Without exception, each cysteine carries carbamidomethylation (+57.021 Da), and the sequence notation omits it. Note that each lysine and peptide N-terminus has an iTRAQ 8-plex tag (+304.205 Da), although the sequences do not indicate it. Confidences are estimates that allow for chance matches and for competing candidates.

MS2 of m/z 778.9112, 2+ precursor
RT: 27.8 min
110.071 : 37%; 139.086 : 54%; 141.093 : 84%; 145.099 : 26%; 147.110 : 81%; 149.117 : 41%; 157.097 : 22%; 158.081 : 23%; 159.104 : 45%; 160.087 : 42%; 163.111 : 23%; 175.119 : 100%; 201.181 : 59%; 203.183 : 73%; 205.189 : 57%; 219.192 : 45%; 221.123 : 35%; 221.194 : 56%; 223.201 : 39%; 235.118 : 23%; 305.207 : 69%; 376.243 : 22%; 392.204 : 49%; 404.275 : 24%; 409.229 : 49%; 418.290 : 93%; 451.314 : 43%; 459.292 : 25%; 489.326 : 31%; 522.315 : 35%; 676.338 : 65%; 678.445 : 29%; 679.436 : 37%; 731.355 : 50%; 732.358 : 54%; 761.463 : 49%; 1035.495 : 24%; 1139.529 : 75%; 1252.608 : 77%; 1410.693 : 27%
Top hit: IAQCEELPHR
Posterior probability: 0.99
Modified residues: only the fixed ones | Monoisotopic mass: 1555.8084 Da | Mass error: -0.3 ppm | Share of listed intensity explained: 26% | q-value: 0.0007 | Order not fixed by the main ion series: Q3-E6, P8-H9
Peak assignments: 110.071 Imm-H, 175.119 y1, 392.204 y3-NH3, 409.229 y3, 418.290 b1, 489.326 b2, 522.315 y4, 1035.495 b6, 1139.529 y9

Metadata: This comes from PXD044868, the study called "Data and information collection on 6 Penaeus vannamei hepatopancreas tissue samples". Sample organism: Penaeus vannamei. The proteins were cleaved with trypsin. Note that the instrument was Q Exactive HF.